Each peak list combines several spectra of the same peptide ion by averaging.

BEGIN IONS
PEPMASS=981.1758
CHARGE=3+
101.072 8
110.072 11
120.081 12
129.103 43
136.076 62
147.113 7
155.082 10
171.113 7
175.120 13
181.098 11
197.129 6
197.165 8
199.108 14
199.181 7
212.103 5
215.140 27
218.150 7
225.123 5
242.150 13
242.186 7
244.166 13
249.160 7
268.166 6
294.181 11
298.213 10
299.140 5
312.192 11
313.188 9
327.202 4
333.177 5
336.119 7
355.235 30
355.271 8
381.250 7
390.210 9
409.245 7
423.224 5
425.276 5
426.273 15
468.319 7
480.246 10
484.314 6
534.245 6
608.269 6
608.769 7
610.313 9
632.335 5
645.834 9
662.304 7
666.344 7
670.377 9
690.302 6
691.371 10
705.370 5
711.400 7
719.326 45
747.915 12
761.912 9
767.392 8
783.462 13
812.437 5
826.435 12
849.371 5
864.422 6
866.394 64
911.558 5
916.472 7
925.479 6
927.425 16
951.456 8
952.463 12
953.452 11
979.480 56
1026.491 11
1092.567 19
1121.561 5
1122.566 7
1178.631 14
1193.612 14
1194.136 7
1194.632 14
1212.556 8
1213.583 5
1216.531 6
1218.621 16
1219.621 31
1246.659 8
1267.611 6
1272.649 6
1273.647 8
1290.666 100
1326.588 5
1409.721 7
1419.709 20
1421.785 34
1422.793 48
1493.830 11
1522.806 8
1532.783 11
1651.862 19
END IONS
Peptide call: KLLEGELKDGYYLEPTILFGQNNMR
Estimated confidence: 0.99
Monoisotopic mass: 2940.5055 Da; Share of listed intensity explained: 54%; Order not shown by the fragments: K1-L2, G5-E6, D9-Y11, N22-M24
Peak assignments:
175.120,y1
534.245,y4
662.304,y5
719.326,y6
866.394,y7
979.480,y8
1092.567,y9
1193.612,y10
1290.666,y11
645.834,y11²⁺
1419.709,y12
1532.783,y13
242.186,b2
355.271,b3
484.314,b4
670.377,b6
783.462,b7
911.558,b8
1246.659,b11
1409.721,b12
705.370,b12²⁺
1522.806,b13
761.912,b13²⁺
1651.862,b14
826.435,b14²⁺
925.479,b16²⁺
849.371,y7-NH3
1272.649,y11-H2O
1273.647,y11-NH3
916.472,b16-H2O²⁺
171.113,internal PT-CO
181.098,internal PT-H2O
197.129,internal TI-H2O
199.108,internal PT
215.140,internal TI
294.181,internal PTI-H2O
312.192,internal PTI
336.119,internal DGY
425.276,internal PTIL
101.072,imm(Q)
120.081,imm(F)
136.076,imm(Y)
1194.632,y10 13C

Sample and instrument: Source organism: Escherichia coli. Fragmented using HCD.